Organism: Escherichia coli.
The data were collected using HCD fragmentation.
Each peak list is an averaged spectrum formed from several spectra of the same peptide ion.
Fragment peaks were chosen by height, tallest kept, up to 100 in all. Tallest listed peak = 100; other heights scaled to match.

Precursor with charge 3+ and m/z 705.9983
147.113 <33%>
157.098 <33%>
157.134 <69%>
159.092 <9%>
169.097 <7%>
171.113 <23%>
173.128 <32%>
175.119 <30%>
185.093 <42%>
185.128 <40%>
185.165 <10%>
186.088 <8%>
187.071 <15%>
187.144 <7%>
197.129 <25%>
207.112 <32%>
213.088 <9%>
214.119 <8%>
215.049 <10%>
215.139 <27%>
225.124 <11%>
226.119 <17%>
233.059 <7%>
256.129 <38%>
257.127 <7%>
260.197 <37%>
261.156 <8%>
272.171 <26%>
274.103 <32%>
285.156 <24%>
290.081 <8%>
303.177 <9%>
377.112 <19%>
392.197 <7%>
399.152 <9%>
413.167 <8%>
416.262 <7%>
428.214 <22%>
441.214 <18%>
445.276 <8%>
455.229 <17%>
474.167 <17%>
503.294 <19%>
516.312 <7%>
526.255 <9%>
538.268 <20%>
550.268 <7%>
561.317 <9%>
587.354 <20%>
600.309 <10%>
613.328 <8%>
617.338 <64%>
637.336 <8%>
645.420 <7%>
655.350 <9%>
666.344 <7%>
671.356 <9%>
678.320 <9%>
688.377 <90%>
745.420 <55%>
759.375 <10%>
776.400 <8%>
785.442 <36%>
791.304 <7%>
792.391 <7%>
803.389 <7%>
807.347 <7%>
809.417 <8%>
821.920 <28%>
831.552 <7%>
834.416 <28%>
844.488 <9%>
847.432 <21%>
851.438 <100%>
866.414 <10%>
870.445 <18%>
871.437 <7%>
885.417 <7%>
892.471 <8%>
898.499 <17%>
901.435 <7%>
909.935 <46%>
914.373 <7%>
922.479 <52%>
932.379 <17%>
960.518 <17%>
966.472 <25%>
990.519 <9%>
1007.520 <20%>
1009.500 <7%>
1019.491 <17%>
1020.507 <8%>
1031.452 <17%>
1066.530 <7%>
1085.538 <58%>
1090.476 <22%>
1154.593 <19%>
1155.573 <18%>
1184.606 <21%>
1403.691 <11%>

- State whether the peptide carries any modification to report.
  No, none.

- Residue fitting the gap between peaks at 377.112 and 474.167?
  Peak-to-peak difference 97.055; matches proline (P), residue mass 97.053.

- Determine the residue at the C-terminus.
  R = arginine.

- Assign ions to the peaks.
  175.12 = y1 | 303.18 = y2 | 416.26 = y3 | 503.29 = y4 | 617.34 = y5 | 688.38 = y6 | 851.44 = y7 | 922.48 = y8 | 1085.54 = y9 | 1184.61 = y10 | 821.92 = y14++ | 870.45 = y15++ | 274.10 = b3 | 377.11 = b4 | 474.17 = b5 | 932.38 = b9 | 1031.45 = b10 | 600.31 = y5-NH3 | 834.42 = y7-NH3 | 914.37 = b9-H2O | 290.08 = int GEC | 455.23 = int PPPY | 655.35 = int PPPYTV

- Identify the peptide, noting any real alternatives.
  SGECPPPYTVYAYANSLQR - near certain

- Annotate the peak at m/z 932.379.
  The signal at m/z 932.379 corresponds to b9, namely the first 9 residues (SGECPPPYT), charge 1+.

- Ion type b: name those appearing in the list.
  b3, b4, b5, b9 and b10.